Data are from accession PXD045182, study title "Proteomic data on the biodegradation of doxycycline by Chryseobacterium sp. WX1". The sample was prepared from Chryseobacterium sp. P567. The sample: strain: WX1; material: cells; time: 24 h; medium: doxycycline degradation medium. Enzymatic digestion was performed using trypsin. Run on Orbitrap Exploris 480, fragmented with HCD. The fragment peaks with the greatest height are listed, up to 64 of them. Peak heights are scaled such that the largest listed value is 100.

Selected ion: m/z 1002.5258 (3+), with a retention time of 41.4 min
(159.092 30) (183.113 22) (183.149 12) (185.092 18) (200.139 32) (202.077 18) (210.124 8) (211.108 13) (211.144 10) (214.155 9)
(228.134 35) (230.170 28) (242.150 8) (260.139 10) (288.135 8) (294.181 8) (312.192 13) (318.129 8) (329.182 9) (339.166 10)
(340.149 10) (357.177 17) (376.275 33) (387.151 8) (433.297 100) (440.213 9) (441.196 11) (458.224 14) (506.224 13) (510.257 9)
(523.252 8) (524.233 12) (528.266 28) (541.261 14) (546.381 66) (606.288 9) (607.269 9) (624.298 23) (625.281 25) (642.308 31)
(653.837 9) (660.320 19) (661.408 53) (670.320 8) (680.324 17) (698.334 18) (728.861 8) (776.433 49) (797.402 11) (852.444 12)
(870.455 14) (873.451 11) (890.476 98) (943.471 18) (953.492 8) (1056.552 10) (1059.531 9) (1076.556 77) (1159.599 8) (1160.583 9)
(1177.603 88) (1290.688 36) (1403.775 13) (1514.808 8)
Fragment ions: 376.275 = y(1), 433.297 = y(2), 546.381 = y(3), 661.408 = y(4), 776.433 = y(5), 890.476 = y(6), 1076.556 = y(7), 1177.603 = y(8), 1290.688 = y(9), 1403.775 = y(10), 228.134 = b(2), 357.177 = b(3), 458.224 = b(4), 660.320 = b(6), 870.455 = b(8), 873.451 = y(6)-NH3, 1059.531 = y(7)-NH3, 1159.599 = y(8)-H2O, 1160.583 = y(8)-NH3, 1514.808 = y(11)-NH3, 210.124 = b(2)-H2O, 211.108 = b(2)-NH3, 339.166 = b(3)-H2O, 340.149 = b(3)-NH3, 440.213 = b(4)-H2O, 441.196 = b(4)-NH3, 541.261 = b(5)-H2O, 642.308 = b(6)-H2O, 852.444 = b(8)-H2O, 953.492 = b(9)-H2O, 200.139 = a(2), 329.182 = a(3), 183.149 = int PI-CO, 211.144 = int PI, 214.155 = int QL-CO, 242.150 = int QL, 260.139 = int TW-CO, 288.135 = int TW, 294.181 = int TPI-H2O, 312.192 = int TPI, 318.129 = int TTD, 528.266 = int PITTD, 159.092 = imm W, 230.170 = cleaved tag
Assignment: QVETTTPITTDSTVQLLTWNDDLGK[TMT6plex] 99%
Elemental formula: C128[13C]4H214N31[15N]O47
Theoretical neutral mass: 3004.5444 Da
Error: +3.7 ppm
Bond coverage: 15 of 24
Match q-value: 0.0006
Residues the ladder does not order: Q1-V2, P7-I8, T9-Q15